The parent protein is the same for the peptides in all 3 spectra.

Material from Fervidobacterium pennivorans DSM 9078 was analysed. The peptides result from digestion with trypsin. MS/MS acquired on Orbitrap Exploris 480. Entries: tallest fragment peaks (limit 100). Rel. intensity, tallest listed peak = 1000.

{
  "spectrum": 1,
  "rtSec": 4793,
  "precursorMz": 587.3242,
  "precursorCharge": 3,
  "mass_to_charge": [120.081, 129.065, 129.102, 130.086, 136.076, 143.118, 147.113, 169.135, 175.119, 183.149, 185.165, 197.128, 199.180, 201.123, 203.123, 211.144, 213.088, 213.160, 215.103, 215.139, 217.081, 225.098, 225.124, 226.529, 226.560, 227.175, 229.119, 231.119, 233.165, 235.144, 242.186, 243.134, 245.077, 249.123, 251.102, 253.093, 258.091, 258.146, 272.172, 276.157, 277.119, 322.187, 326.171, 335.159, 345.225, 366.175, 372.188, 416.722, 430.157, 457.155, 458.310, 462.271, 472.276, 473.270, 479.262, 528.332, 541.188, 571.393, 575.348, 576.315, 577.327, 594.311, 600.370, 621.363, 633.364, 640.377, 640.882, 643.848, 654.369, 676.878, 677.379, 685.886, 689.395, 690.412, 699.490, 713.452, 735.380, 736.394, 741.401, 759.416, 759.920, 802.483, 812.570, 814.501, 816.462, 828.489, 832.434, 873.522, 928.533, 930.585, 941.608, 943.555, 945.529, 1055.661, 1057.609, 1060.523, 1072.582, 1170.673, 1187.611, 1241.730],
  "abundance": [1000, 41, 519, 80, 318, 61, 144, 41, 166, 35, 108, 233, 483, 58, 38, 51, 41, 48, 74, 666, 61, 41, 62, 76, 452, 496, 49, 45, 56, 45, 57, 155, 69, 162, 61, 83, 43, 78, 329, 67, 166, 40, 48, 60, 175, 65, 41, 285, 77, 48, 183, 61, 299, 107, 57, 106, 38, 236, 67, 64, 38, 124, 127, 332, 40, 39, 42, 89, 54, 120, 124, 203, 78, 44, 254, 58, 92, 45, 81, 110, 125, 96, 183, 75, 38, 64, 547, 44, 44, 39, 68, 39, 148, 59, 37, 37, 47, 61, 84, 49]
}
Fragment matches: {"immonium F": 120.08, "y1": 175.12, "a2": 215.14, "b2-H2O": 225.12, "b2": 243.13, "y3": 345.23, "b3-H2O": 372.19, "internal EADN": 430.16, "y4": 458.31, "y9 2+": 528.33, "y5": 571.39, "y10-NH3 2+": 577.33, "y11 2+": 621.36, "y12-H2O 2+": 676.88, "y12-NH3 2+": 677.38, "y12 2+": 685.89, "y6": 699.49, "y13 2+": 759.42, "y13 2+ M+1": 759.92, "y7": 812.57, "y8": 941.61, "y9": 1055.66, "y10": 1170.67, "y11": 1241.73}
Peptide: ELFEADNEIKIIGIR
Certainty: very high

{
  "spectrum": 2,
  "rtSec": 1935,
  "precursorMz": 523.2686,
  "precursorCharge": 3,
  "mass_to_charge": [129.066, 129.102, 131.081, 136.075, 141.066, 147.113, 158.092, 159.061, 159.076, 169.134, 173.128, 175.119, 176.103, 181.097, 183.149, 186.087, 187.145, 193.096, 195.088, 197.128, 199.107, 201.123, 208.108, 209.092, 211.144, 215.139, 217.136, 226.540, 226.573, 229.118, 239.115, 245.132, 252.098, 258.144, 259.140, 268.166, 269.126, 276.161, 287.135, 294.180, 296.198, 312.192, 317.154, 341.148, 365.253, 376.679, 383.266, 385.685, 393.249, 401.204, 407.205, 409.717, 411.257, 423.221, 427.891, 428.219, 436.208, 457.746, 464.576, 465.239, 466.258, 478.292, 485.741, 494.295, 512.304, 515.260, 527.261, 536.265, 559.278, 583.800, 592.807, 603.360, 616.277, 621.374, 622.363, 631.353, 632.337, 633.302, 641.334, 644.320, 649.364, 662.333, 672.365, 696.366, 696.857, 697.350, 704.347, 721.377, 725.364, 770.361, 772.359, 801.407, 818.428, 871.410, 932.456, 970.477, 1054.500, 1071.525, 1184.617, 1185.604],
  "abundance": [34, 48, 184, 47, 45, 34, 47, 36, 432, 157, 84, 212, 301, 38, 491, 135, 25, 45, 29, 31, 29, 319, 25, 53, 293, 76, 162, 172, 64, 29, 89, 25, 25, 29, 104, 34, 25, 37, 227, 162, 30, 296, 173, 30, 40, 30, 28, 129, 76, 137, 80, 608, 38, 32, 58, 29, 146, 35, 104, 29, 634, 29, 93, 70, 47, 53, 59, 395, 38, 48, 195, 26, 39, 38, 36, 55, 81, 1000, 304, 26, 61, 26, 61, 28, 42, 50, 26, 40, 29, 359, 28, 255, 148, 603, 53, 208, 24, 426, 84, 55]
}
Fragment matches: {"a2": 131.08, "b2-H2O": 141.07, "y1-NH3": 158.09, "b2": 159.08, "internal TV-CO": 173.13, "y1": 175.12, "internal PL-CO": 183.15, "internal GQ": 186.09, "internal LT-CO": 187.15, "internal LT-H2O": 197.13, "internal TV": 201.12, "internal PL": 211.14, "internal LT": 215.14, "internal TH": 239.12, "a3": 259.14, "b3-H2O": 269.13, "b3": 287.14, "internal PLT-H2O": 294.18, "internal PLT": 312.19, "y5 2+": 317.15, "y6-H2O 2+": 376.68, "y6 2+": 385.69, "y3": 407.21, "internal PLTV": 411.26, "y11 3+": 427.89, "y7 2+": 436.21, "y8 2+": 485.74, "internal PLTVT": 512.30, "y9-H2O 2+": 527.26, "y9 2+": 536.27, "y10-H2O 2+": 583.80, "y10 2+": 592.81, "y5-NH3": 616.28, "y5": 633.30, "y11 2+": 641.33, "internal PLTVTH": 649.36, "y12-NH3 2+": 696.86, "y13-NH3 2+": 725.36, "y6": 770.36, "y7": 871.41, "y8": 970.48, "y9-NH3": 1054.50, "y9": 1071.53, "y10": 1184.62}
Peptide: TGQPLTVTHPEMTR
Certainty: very high

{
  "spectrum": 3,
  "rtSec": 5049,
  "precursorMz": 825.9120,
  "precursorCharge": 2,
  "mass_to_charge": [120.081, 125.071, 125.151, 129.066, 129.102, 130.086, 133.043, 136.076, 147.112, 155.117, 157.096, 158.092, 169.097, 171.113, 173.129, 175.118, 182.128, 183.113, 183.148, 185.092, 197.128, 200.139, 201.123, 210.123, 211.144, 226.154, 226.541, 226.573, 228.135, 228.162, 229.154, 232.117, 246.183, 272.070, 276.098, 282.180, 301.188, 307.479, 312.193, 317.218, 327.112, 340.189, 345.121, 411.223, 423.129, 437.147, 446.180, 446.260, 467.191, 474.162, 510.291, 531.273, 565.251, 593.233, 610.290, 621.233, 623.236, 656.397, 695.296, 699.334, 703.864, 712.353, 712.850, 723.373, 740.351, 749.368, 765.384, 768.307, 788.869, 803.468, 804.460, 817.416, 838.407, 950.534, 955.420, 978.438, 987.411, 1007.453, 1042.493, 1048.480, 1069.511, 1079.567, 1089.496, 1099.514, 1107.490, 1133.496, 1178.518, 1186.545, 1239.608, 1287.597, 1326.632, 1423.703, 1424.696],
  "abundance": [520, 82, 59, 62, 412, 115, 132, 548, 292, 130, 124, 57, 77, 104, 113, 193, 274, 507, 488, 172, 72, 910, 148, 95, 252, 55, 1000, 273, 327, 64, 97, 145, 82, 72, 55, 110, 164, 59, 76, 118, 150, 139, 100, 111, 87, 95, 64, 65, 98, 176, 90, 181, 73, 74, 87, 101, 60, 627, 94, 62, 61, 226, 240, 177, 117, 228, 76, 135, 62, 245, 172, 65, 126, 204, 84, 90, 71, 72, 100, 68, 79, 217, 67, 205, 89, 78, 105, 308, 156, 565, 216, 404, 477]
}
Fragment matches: {"immonium F": 120.08, "y1-H2O": 129.10, "y1-NH3": 130.09, "immonium C(cam)": 133.04, "y1": 147.11, "a2": 200.14, "b2-H2O": 210.12, "b2": 228.14, "y2-NH3": 229.15, "y2": 246.18, "y3": 317.22, "internal PSC(+57.02)-H2O": 327.11, "internal PLE": 340.19, "internal PSC(+57.02)": 345.12, "internal PLEA": 411.22, "internal C(+57.02)EF": 437.15, "y4": 446.26, "internal PSC(+57.02)E": 474.16, "internal PLEAV": 510.29, "internal PSC(+57.02)EF": 621.23, "y6": 656.40, "y12 2+": 712.35, "y12 2+ M+1": 712.85, "internal PSC(+57.02)EFF": 768.31, "y7": 803.47, "y8": 950.53, "y9": 1079.57, "y10": 1239.61, "y11": 1326.63, "y12": 1423.70, "y12 M+1": 1424.70}
Peptide: QVPSC(+57.02)EFFPLEAVK
Certainty: very high

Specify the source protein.
UDP-glucose 4-epimerase (Ferpe_0104, H9U9S3).

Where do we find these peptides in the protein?
QVPSCEFFPLEAVK (87-100), TGQPLTVTHPEMTR (186-199), ELFEADNEIKIIGIR (242-256).

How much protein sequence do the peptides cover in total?
In residues: 43 of 353, or 12%.